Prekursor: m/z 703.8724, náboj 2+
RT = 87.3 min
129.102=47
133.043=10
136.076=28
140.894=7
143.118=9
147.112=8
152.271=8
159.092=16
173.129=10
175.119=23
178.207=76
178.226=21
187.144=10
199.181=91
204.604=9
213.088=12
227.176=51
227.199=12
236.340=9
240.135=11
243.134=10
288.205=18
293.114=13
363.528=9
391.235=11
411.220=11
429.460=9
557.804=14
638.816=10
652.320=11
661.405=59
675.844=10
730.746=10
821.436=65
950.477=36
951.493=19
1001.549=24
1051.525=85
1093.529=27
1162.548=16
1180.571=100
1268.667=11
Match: LLETEC[Carbamidomethyl]PLYIR
Conf.: confident
PTMs: carbamidomethylation on C6 | Intensity explained: 59% | Bond coverage: 7 of 10 | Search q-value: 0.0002 | Protein: Protein S100 (S100A8, F6QJD8) | Protein positions: 37-47 | Protein's organism: Macaca mulatta | Neutral mass: 1405.730 Da | Order not fixed by the main ion series: P7-Y9
Identified fragments: 175.119 is y1+, 288.205 is y2+, 661.405 is y5+, 821.436 is y6+, 411.220 is y6++, 950.477 is y7+, 1051.525 is y8+, 1180.571 is y9+, 227.176 is b2+, 1162.548 is y9-H2O+, 638.816 is y10-NH3++, 199.181 is a2+, 243.134 is internal-LE, 133.043 is C(cam) immonium, 136.076 is Y immonium

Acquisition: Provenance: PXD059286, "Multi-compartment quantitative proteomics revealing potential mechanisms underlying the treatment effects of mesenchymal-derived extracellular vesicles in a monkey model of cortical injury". The sample was sourced from Macaca mulatta. Sample details: material: depleted plasma; health: cortical injury of primary motor cortex; time: 14 days after injury (before second infusion). For digestion, trypsin was used. The instrument in this experiment was Orbitrap Fusion Lumos; ions were fragmented by HCD.